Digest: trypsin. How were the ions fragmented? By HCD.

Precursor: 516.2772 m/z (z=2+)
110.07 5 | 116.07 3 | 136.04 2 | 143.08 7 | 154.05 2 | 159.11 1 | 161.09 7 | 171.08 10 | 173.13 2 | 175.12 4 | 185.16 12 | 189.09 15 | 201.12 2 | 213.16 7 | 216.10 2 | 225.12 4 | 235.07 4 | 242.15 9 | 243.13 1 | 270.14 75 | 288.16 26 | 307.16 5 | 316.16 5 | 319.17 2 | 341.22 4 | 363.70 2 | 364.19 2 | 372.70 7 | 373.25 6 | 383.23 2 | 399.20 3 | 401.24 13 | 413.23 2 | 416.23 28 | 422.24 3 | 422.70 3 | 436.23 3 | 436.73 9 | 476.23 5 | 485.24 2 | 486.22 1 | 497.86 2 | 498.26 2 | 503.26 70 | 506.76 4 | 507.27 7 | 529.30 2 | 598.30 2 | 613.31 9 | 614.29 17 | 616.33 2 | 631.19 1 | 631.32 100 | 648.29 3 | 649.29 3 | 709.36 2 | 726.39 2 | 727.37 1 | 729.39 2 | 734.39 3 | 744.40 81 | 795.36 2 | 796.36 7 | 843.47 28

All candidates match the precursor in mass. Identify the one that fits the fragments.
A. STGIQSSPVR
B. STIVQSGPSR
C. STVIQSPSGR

It's C: STVIQSPSGR. Number of matched b and y ions: 4 for A, 11 for B and 15 for C.

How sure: 0.99
Ion assignments: 175.12 = y1 | 319.17 = y3 | 416.23 = y4 | 503.26 = y5 | 631.32 = y6 | 316.16 = y6²⁺ | 744.40 = y7 | 372.70 = y7²⁺ | 843.47 = y8 | 422.24 = y8²⁺ | 189.09 = b2 | 288.16 = b3 | 401.24 = b4 | 529.30 = b5 | 616.33 = b6 | 399.20 = y4-NH3 | 485.24 = y5-H2O | 243.13 = y5-H2O²⁺ | 613.31 = y6-H2O | 614.29 = y6-NH3 | 307.16 = y6-H2O²⁺ | 726.39 = y7-H2O | 727.37 = y7-NH3 | 363.70 = y7-H2O²⁺ | 364.19 = y7-NH3²⁺ | 413.23 = y8-H2O²⁺ | 171.08 = b2-H2O | 270.14 = b3-H2O | 383.23 = b4-H2O | 161.09 = a2 | 373.25 = a4 | 507.27 = p-H2O²⁺ | 173.13 = TV-CO internal | 185.16 = VI-CO internal | 201.12 = TV internal | 213.16 = VI internal | 216.10 = QS internal | 242.15 = IQ internal | 341.22 = VIQ internal